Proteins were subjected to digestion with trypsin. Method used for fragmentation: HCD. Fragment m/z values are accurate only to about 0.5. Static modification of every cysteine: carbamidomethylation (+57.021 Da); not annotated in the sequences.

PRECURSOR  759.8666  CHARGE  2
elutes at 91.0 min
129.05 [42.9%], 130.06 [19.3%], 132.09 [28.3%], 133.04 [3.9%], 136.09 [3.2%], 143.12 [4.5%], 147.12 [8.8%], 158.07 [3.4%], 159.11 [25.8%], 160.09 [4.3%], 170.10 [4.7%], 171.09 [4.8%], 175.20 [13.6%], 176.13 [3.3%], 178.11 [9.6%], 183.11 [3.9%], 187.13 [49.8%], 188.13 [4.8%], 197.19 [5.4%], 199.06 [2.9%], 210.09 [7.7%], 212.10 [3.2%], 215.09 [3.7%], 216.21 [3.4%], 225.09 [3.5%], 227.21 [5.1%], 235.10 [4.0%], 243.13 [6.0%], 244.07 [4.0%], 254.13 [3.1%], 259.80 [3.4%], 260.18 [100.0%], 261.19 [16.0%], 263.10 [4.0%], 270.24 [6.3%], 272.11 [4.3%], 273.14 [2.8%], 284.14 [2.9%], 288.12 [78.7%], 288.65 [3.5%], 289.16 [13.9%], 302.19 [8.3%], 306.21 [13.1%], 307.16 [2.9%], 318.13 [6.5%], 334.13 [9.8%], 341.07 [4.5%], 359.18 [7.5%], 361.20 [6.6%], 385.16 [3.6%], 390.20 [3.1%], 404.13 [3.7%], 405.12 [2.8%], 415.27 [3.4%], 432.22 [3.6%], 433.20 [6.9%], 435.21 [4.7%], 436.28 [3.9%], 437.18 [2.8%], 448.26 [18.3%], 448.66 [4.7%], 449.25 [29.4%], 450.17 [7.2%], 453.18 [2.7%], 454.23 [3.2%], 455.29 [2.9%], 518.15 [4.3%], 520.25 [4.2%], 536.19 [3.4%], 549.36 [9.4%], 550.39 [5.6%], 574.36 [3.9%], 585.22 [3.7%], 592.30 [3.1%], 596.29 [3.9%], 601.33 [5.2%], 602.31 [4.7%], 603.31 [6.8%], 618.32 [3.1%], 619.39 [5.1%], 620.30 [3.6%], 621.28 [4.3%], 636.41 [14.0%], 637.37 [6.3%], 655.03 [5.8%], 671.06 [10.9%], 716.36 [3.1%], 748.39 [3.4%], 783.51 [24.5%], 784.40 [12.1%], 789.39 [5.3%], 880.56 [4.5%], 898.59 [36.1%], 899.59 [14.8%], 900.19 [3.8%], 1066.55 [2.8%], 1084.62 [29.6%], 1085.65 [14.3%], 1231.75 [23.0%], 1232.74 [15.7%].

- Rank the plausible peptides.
  - TWFWDFSTSTIK: almost certain, 99%

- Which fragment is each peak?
  y1-H2O at 129.05; y1 at 147.12; imm(W) at 159.11; y2 or a2 at 260.18; b2-H2O at 270.24; b2 at 288.12; y3 at 361.20; b3 at 435.21; y4 at 448.26; y5 at 549.36; b4-H2O at 603.31; y6-H2O at 618.32; y6-NH3 at 619.39; b4 at 621.28; y6 at 636.41; y6 isotope at 637.37; y7 at 783.51; y7 isotope at 784.40; y8-H2O at 880.56; y8 at 898.59; y8 isotope at 899.59; y9-H2O at 1066.55; y9 at 1084.62; y9 isotope at 1085.65; y10 at 1231.75; y10 isotope at 1232.74

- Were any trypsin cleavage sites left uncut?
  No missed sites.

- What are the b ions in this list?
  b2, b3 and b4.

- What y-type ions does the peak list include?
  y1, y3, y4, y5, y6, y7, y8, y9 and y10.